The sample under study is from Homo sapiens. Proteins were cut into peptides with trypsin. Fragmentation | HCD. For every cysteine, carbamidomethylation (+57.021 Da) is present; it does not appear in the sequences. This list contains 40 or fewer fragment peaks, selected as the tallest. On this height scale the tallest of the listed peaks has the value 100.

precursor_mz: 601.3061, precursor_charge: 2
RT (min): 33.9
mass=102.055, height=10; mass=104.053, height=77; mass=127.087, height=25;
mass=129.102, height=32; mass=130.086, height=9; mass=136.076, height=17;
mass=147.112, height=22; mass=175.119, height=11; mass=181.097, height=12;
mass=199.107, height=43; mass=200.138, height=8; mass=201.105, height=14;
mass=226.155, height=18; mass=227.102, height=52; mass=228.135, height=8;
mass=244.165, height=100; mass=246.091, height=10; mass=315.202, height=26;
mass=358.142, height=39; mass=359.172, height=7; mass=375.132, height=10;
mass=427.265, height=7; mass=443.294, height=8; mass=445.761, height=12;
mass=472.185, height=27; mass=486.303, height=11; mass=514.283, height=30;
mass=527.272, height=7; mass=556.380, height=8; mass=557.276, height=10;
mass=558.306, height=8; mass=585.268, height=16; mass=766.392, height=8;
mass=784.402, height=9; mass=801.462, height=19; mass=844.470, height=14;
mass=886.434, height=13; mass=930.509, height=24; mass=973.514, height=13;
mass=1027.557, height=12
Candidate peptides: {"[Carbamyl]-MPEMNIKAPK": "99%"}
Mods: carbamylation on the N-terminus; Chemical formula: C51H88N14O15S2; Calculated monoisotopic mass: 1200.5995 Da; Matched intensity: 77%; From protein: Neuroblast differentiation-associated protein AHNAK (AHNAK, Q09666); Taxon: Homo sapiens; Precursor neutral mass: 1200.598 Da
Peak labels: 244.165 y2, 104.053 imm M, 227.102 int. PE, 199.107 int. PE-CO, 358.142 int. PEM, 129.102 y1-H2O, 514.283 y9++, 472.185 int. PEMN, 315.202 y3, 930.509 y8, 147.112 y1, 801.462 y7, 226.155 y2-H2O, 585.268 int. PEMNI, 1027.557 y9, 246.091 int. MN, 102.055 imm E, 375.132 int. EMN, 130.086 y1-NH3, 556.380 y5, 200.138 int. KA, 228.135 int. NI, 443.294 y4, 359.172 int. MNI, 427.265 int. NIKA